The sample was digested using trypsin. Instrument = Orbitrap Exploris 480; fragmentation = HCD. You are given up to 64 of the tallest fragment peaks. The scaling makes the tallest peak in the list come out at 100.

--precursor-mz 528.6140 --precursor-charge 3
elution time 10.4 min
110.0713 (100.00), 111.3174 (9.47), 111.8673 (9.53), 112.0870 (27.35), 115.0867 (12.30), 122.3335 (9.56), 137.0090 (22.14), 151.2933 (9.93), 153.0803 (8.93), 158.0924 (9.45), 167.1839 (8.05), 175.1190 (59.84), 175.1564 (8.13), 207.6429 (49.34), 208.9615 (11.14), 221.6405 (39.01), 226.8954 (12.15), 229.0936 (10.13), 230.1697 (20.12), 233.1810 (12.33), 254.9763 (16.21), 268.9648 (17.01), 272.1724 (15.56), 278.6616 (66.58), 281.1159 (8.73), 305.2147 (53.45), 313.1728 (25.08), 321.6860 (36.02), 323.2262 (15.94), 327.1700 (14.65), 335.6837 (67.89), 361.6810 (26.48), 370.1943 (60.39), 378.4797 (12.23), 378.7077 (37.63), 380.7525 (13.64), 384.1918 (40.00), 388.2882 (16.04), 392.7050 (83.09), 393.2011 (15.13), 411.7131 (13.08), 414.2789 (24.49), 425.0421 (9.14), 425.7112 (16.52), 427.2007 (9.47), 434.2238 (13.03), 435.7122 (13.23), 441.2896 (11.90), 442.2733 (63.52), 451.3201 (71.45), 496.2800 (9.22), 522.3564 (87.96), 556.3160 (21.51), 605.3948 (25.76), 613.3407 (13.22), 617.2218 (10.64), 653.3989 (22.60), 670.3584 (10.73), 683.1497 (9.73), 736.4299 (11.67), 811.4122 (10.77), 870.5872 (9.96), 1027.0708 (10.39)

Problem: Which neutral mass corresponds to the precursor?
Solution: 1582.820 Da, the result of (m/z minus 1.00728) times 3.

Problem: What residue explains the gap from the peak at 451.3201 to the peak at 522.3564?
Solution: For a gap of 71.0363, the match is alanine (A), with residue mass 71.0371.

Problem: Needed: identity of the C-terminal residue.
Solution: Lysine [K].

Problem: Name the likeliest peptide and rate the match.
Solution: (tmtpro)-HNNNM(ox)MAK(tmtpro) [95%]

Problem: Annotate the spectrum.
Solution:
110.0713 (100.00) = Imm-H, 111.3174 (9.47) = none, 111.8673 (9.53) = none, 112.0870 (27.35) = none, 115.0867 (12.30) = none, 122.3335 (9.56) = none, 137.0090 (22.14) = none, 151.2933 (9.93) = none, 153.0803 (8.93) = none, 158.0924 (9.45) = none, 167.1839 (8.05) = none, 175.1190 (59.84) = none, 175.1564 (8.13) = none, 207.6429 (49.34) = none, 208.9615 (11.14) = none, 221.6405 (39.01) = b1 2+, 226.8954 (12.15) = none, 229.0936 (10.13) = int. NN, 230.1697 (20.12) = none, 233.1810 (12.33) = none, 254.9763 (16.21) = none, 268.9648 (17.01) = none, 272.1724 (15.56) = none, 278.6616 (66.58) = b2 2+, 281.1159 (8.73) = none, 305.2147 (53.45) = tag ion, 313.1728 (25.08) = none, 321.6860 (36.02) = none, 323.2262 (15.94) = none, 327.1700 (14.65) = b3-NH3 2+, 335.6837 (67.89) = b3 2+, 361.6810 (26.48) = none, 370.1943 (60.39) = none, 378.4797 (12.23) = none, 378.7077 (37.63) = none, 380.7525 (13.64) = none, 384.1918 (40.00) = b4-NH3 2+, 388.2882 (16.04) = none, 392.7050 (83.09) = b4 2+, 393.2011 (15.13) = none, 411.7131 (13.08) = none, 414.2789 (24.49) = a1, 425.0421 (9.14) = none, 425.7112 (16.52) = none, 427.2007 (9.47) = none, 434.2238 (13.03) = none, 435.7122 (13.23) = none, 441.2896 (11.90) = none, 442.2733 (63.52) = b1, 451.3201 (71.45) = y1, 496.2800 (9.22) = none, 522.3564 (87.96) = y2, 556.3160 (21.51) = b2, 605.3948 (25.76) = none, 613.3407 (13.22) = none, 617.2218 (10.64) = none, 653.3989 (22.60) = y3, 670.3584 (10.73) = b3, 683.1497 (9.73) = none, 736.4299 (11.67) = y4-CH4SO, 811.4122 (10.77) = none, 870.5872 (9.96) = none, 1027.0708 (10.39) = none